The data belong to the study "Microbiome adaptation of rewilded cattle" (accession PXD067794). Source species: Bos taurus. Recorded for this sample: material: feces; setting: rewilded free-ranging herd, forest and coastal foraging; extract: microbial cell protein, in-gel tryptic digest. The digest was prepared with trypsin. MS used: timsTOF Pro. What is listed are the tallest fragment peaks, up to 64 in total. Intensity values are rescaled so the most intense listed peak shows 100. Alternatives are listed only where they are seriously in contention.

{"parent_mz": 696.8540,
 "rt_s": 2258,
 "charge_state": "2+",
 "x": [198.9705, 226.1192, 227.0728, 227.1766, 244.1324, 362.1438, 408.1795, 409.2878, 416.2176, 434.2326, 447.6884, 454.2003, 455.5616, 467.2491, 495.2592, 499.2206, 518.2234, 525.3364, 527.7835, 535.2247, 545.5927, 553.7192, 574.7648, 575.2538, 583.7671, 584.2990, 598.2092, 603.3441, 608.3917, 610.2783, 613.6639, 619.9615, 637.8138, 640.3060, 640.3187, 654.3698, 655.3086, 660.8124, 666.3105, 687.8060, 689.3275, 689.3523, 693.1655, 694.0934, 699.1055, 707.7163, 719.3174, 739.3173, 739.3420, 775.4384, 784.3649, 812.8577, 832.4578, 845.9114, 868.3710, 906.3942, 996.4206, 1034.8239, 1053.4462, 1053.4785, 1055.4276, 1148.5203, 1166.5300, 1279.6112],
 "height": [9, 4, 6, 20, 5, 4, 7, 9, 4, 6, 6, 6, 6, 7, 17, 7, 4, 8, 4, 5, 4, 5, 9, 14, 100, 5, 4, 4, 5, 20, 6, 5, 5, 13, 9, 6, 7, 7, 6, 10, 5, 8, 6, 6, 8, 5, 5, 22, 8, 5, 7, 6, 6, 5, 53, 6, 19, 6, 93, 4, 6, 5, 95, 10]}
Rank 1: IILGQEQ[Deamidated]DSFGGK
ID confidence: 99%
Modified residues: deamidation on Q7; Mass error: +0.1 ppm; Explained intensity: 65%; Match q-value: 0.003; From protein: Mucosal pentraxin (MPTX, Q3T166); Taxon: Bos taurus; Observed mass: 1391.693 Da
Matched peaks: b2 at 227.1766, y3-NH3 at 244.1324, y5 at 495.2592, y10-H2O++ at 518.2234, b5 at 525.3364, y11-H2O++ at 574.7648, y11-NH3++ at 575.2538, y11++ at 583.7671, y6 at 610.2783, y12++ at 640.3060, b6 at 654.3698, y7 at 739.3173, y8 at 868.3710, y9 at 996.4206, y10 at 1053.4462, y11-H2O at 1148.5203, y11 at 1166.5300, y12 at 1279.6112